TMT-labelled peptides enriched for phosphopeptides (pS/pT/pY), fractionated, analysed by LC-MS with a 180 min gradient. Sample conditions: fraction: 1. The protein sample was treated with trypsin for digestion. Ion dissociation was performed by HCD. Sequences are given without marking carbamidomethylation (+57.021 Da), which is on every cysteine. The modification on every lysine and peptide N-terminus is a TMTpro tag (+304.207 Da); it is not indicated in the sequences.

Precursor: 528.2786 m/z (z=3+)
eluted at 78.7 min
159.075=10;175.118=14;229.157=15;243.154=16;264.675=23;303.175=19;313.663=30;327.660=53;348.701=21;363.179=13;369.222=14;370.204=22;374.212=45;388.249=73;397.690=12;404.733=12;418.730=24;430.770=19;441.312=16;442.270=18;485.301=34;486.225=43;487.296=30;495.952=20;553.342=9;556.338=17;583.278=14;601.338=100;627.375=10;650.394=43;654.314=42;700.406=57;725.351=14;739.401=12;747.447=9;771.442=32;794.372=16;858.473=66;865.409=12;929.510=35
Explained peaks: 175.118 -> y(1), 303.175 -> y(3), 374.212 -> y(4), 487.296 -> y(5), 601.338 -> y(6), 700.406 -> y(7), 771.442 -> y(8), 858.473 -> y(9), 929.510 -> y(10), 486.225 -> b(1), 583.278 -> b(2), 654.314 -> b(3), 725.351 -> b(4), 485.301 -> b(2)-H3PO4, 556.338 -> b(3)-H3PO4, 627.375 -> b(4)-H3PO4, 794.372 -> b(5)-H2O, 865.409 -> b(6)-H2O, 159.075 -> int. AS
Possible identities:
  T[Phospho]PAASAVNLAGAR, 99%
PTMs: phosphorylation on T1 | Calculated mass: 1581.8201 Da | Mass error: -3.8 ppm | Share of listed intensity explained: 56% | Bond coverage: 11 of 12 | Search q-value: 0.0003